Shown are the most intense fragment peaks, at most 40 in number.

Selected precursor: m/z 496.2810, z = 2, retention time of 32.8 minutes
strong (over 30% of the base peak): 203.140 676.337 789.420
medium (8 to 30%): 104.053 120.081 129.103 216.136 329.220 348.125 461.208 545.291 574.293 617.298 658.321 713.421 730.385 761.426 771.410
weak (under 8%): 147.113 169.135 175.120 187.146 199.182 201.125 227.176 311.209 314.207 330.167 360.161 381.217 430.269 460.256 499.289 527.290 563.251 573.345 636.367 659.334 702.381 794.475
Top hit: SKITDMLLA - very high
Mass error: +5.5 ppm
Share of listed intensity explained: 75%
Bonds covered: 6 of 8
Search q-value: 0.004
Protein: Glycolate oxidase (SAMN02745219_02946, A0A1M6KQQ4)
Location: 347-355
Specificity: one end was not made by the enzyme
Stretches of unproven order: S1-K2, L8-A9
What each peak is: y(2) (203.14); b(2) (216.14); b(3) (329.22); b(4) (430.27); b(5) (545.29); b(6) (676.34); b(7) (789.42); b(3)-H2O (311.21); b(5)-H2O (527.29); b(6)-H2O (658.32); b(7)-H2O (771.41); a(7) (761.43); LL-CO internal (199.18); LL internal (227.18); ITD internal (330.17); TDM internal (348.13); DML internal (360.16); ITDM internal (461.21); M immonium (104.05)

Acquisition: Origin (species): Desulfofundulus sp. TPOSR. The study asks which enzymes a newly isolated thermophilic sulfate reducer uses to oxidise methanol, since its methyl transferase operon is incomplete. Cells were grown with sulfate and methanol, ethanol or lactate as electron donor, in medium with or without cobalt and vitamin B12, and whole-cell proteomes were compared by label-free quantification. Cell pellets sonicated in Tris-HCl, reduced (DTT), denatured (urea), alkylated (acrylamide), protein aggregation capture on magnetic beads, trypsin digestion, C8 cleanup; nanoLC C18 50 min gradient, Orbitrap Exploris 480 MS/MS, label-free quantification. Experimental condition: strain: TPOSR (DSM 110707); genome: GCF_011393055.1; material: cells; treatment: lactate (20 mM) as electron donor; time: mid-exponential phase. The peptides result from digestion with trypsin. Peptides were fragmented with HCD and the spectra were recorded on Orbitrap Exploris 480.